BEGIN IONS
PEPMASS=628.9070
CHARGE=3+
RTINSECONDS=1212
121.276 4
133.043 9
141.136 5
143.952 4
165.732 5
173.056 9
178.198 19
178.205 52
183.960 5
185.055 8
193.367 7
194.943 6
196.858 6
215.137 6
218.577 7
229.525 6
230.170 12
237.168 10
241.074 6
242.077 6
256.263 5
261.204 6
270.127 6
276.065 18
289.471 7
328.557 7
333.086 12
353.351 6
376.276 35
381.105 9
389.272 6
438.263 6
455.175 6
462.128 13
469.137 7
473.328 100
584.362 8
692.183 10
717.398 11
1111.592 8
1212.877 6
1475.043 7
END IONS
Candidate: C[Carbamidomethyl]DGEDDC[Carbamidomethyl]GDGSDEPK[TMT6plex], high
Modifications: carbamidomethylation on C1, carbamidomethylation on C7 and a TMT 6/10/11-plex tag on K15; Formula: C68[13C]4H110N19[15N]O35S2; Monoisotopic mass: 1883.6988 Da; Mass error: +0.2 ppm; Intensity explained: 50%; Bond coverage: 7 of 14; Protein: Prolow-density lipoprotein receptor-related protein 1 (Lrp1, Q91ZX7); Organism: Mus musculus; Order not fixed by the main ion series: C1-D2, C7-S11, D12-E13
Assignments:
- a1, 133.043
- int. DG, 173.056
- whole tag, 230.170
- y2(2+), 237.168
- b2, 276.065
- b3, 333.086
- y1, 376.276
- b4, 462.128
- y2, 473.328
- y3-18, 584.362
- b6, 692.183
- y4, 717.398

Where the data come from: Species sampled: Mus musculus. Recorded for this sample: run type: fraction series; material: liver; genotype: Hlcs floxed; time: 24 h fasted; tmt mix: eGFP-injected control and iCre-injected Hlcs liver knockout; fraction: 14. Digestion was done with trypsin. Setup: Orbitrap Fusion Lumos, HCD.